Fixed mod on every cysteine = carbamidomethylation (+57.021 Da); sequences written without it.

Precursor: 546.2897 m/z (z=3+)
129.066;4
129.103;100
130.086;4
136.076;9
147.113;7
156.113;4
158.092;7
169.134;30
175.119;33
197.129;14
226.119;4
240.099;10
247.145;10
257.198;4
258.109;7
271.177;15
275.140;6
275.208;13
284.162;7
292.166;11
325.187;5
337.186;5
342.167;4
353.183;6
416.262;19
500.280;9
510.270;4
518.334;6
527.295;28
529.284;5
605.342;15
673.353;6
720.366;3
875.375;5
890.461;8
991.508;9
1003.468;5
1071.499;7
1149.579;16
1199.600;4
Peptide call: YKPVSATGAEDKDKK - 99%
Mods: none
Mass error: +0.3 ppm
Bonds covered: 7 of 14
Source protein: Bifunctional glutamate/proline--tRNA ligase (EPRS1, P07814)
Species: Homo sapiens
Observed mass: 1635.847 Da
Order not fixed by the main ion series: Y1-K2, P3-V4, S5-A6, G8-D11, K12-D13
Fragment annotation: 147.113 -> y(1); 275.208 -> y(2); 518.334 -> y(4); 890.461 -> y(8); 991.508 -> y(9); 1149.579 -> y(11); 673.353 -> y(13)²⁺; 292.166 -> b(2); 129.103 -> y(1)-H2O; 130.086 -> y(1)-NH3; 257.198 -> y(2)-H2O; 275.140 -> b(2)-NH3; 240.099 -> internal GAE-H2O; 258.109 -> internal GAE; 284.162 -> internal PVS; 136.076 -> imm. Y

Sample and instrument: Source species: Homo sapiens. Ions fragmented via HCD.